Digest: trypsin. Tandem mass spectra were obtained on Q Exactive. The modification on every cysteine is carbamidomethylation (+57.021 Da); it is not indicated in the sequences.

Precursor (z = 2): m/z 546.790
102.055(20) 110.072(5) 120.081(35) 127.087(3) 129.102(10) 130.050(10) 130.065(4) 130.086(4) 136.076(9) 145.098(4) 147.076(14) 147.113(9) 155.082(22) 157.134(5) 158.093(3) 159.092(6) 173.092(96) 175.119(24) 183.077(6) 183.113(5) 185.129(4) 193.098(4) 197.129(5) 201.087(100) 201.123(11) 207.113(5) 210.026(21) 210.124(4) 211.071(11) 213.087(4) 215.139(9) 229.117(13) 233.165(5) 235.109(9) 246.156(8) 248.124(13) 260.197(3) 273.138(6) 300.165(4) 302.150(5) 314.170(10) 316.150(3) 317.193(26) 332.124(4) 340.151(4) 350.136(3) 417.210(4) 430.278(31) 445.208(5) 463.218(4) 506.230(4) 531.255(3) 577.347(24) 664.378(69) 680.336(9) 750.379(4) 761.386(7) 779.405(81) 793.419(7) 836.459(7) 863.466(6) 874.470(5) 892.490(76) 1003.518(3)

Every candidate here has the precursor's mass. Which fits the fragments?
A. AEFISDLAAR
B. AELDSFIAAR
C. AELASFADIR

(B)

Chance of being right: 99%
Assigned peaks:
- y(1), 175.119
- y(2), 246.156
- y(3), 317.193
- y(4), 430.278
- y(5), 577.347
- y(6), 664.378
- y(7), 779.405
- y(8), 892.490
- b(2), 201.087
- b(3), 314.170
- y(1)-NH3, 158.093
- y(3)-NH3, 300.165
- y(8)-H2O, 874.470
- y(9)-H2O, 1003.518
- b(2)-H2O, 183.077
- a(2), 173.092
- int(IA-CO), 157.134
- int(IA), 185.129
- int(LD-CO), 201.123
- int(SF-CO), 207.113
- int(LD), 229.117
- int(SF), 235.109
- int(LDS), 316.150
- int(DSF-H2O), 332.124
- int(DSF), 350.136
- int(LDSF), 463.218
- immonium E, 102.055
- immonium F, 120.081